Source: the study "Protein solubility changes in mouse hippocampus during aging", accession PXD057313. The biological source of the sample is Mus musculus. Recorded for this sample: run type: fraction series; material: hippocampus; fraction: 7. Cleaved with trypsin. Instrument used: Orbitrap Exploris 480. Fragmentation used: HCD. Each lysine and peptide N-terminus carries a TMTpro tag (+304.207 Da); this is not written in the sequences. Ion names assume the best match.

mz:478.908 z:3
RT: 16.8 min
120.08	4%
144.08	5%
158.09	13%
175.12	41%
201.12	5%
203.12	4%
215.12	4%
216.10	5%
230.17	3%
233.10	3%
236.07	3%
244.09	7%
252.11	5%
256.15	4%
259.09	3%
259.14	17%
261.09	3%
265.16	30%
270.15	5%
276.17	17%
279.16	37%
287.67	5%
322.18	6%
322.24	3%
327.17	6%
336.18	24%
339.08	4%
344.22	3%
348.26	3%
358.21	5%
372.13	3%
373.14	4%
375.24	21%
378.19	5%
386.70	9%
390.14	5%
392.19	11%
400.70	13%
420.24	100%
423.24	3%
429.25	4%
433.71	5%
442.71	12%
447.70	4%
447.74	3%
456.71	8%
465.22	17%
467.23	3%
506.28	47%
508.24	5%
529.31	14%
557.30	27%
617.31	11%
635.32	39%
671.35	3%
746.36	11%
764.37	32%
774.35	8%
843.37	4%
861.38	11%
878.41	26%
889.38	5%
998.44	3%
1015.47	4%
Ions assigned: y1 +R = 175.12 | y2 +T = 276.17 | y3 +V = 375.24 | y4 +M = 506.28 | y5 +E = 635.32 | y6 +E = 764.37 | y7 +N = 878.41 | y8 +H = 1015.47 | y8^2+ = 508.24 | b1 +D = 420.24 | b2 +H = 557.30 | b2^2+ = 279.16 | b3 +N = 671.35 | b3^2+ = 336.18 | b4^2+ +E = 400.70 | b5^2+ +E = 465.22 | y1-NH3 = 158.09 | y2-NH3 = 259.14 | y3-NH3 = 358.21 | y5-H2O = 617.31 | y6-H2O = 746.36 | y7-NH3 = 861.38 | y8-NH3 = 998.44 | b2-H2O^2+ = 270.15 | b3-H2O^2+ = 327.17 | b4-NH3^2+ = 392.19 | b5-NH3^2+ = 456.71 | a2 = 529.31 | VT internal = 201.12 | NE-CO internal = 216.10 | EM-CO internal = 233.10 | NE internal = 244.09 | HN internal = 252.11 | EE internal = 259.09 | EM internal = 261.09 | EEM-H2O internal = 372.13 | NEE internal = 373.14 | EEM internal = 390.14
Call: DHNEEMVTR
Probability: 0.99
Molecular formula: C52[13C]7H96N16[15N]2O21S
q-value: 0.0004
Organism: Mus musculus
Neutral mass: 1433.702 Da
Order taken from the database: none